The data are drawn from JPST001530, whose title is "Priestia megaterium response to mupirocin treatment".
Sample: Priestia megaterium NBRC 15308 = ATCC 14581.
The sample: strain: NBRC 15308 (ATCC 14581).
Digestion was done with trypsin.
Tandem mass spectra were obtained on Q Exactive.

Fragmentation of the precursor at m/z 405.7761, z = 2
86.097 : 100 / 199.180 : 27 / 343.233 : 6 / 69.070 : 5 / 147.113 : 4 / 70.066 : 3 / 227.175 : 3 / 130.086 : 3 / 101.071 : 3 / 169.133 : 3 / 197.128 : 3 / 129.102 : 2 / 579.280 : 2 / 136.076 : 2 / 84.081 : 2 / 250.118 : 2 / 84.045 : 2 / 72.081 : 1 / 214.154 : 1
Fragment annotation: 147.113 y1 | 343.233 y3 | 227.175 b2 | 129.102 y1-H2O | 130.086 y1-NH3 | 199.180 a2 | 169.133 internal PV-CO | 197.128 internal PV | 70.066 immonium P | 72.081 immonium V | 84.045 immonium Q-NH3 | 84.081 immonium K-NH3 | 86.097 immonium L/I | 101.071 immonium Q
Interpretation: IIQLPVK (75%) / ILQLPVK (15%)
Measured neutral mass: 809.538 Da